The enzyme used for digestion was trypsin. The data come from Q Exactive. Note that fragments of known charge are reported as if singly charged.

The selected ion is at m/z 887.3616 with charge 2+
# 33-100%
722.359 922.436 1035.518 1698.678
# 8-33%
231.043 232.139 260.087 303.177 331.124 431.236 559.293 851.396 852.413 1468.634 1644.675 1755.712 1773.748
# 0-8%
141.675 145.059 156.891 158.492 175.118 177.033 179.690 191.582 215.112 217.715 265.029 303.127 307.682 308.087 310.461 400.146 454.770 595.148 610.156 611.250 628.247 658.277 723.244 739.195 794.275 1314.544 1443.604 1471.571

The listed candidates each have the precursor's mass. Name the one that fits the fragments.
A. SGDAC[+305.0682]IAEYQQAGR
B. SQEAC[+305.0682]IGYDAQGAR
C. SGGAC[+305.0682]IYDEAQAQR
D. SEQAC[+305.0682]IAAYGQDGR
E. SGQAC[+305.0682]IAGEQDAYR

A (SGDAC[+305.0682]IAEYQQAGR).

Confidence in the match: probable
Marked peaks: 145.059 is b2; 175.118 is y1; 215.112 is y2-NH3; 232.139 is y2; 260.087 is b3; 303.127 is a4; 303.177 is y3; 331.124 is b4; 431.236 is y4; 559.293 is y5; 595.148 is int(DAC[+305.0682]); 722.359 is y6; 739.195 is b5; 851.396 is y7; 922.436 is y8; 1035.518 is y9; 1443.604 is y10